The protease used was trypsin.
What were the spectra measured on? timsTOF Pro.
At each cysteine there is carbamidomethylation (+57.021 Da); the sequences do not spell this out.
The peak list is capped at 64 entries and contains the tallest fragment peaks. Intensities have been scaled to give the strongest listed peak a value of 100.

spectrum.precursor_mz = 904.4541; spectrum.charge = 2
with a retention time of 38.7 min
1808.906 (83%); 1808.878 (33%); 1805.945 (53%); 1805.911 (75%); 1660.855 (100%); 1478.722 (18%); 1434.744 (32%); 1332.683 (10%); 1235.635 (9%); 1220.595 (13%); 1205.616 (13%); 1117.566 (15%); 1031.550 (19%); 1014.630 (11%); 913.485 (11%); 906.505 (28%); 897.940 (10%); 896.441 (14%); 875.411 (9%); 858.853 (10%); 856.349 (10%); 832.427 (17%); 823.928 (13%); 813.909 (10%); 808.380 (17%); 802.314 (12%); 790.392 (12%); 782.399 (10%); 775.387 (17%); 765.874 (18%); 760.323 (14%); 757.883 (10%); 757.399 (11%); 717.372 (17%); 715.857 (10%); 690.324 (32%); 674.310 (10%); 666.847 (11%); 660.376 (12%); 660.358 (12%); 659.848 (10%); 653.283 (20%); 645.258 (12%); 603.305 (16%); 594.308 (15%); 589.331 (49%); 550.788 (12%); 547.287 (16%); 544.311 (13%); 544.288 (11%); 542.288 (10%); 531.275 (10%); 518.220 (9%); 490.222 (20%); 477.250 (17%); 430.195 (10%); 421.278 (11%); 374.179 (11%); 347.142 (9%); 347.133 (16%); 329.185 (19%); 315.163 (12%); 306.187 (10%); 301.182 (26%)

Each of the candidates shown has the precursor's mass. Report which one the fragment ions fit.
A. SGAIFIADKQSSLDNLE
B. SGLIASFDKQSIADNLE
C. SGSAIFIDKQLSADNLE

SGAIFIADKQSSLDNLE, option A. b and y ions matched to peaks: 15 for A, 5 for B and 5 for C.

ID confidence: high
Explained peaks: 490.222 is y4 | 603.305 is y5 | 690.324 is y6 | 1332.683 is y12 | 666.847 is y12^2 | 832.427 is y15^2 | 329.185 is b4 | 589.331 is b6 | 660.376 is b7 | 775.387 is b8 | 1031.550 is b10 | 1205.616 is b12 | 659.848 is b13^2 | 717.372 is b14^2 | 1660.855 is b16 | 760.323 is y7-NH3 | 823.928 is y15-NH3^2 | 757.399 is b8-H2O | 550.788 is b11-H2O^2 | 594.308 is b12-H2O^2 | 765.874 is b15-NH3^2 | 430.195 is int(SLDN)